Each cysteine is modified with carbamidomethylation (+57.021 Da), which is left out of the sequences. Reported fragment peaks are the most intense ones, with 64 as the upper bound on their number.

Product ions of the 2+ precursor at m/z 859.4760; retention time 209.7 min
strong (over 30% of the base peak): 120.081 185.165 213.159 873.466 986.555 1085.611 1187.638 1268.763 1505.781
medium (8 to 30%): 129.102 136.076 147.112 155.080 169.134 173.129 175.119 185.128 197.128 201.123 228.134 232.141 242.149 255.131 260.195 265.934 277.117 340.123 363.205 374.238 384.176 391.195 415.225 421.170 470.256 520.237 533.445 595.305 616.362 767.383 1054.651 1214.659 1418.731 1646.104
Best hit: VISGFEVIEQIENLK (confidence 0.99)
Mods: none; Calculated mass: 1716.9298 Da; Precursor mass error: +4.4 ppm; Explained intensity: 66%; Cleavages seen: 10 of 14; Species: Homo sapiens; Residues whose order the peaks leave open: V1-I2, G4-F5, E9-Q10, I11-E12
Peak assignments:
* 147.112 = y(1)
* 260.195 = y(2)
* 374.238 = y(3)
* 616.362 = y(5)
* 873.466 = y(7)
* 986.555 = y(8)
* 1085.611 = y(9)
* 1214.659 = y(10)
* 1418.731 = y(12)
* 1505.781 = y(13)
* 213.159 = b(2)
* 129.102 = y(1)-18
* 185.165 = a(2)
* 173.129 = internal IS-28
* 201.123 = internal IS
* 228.134 = internal NL
* 242.149 = internal QI
* 277.117 = internal FE
* 421.170 = internal SGFE
* 470.256 = internal VIEQ
* 120.081 = imm F

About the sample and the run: The biological material was derived from Homo sapiens. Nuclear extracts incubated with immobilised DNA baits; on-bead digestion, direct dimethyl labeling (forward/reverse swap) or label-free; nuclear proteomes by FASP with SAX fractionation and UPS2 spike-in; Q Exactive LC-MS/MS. How were the ions fragmented? By HCD.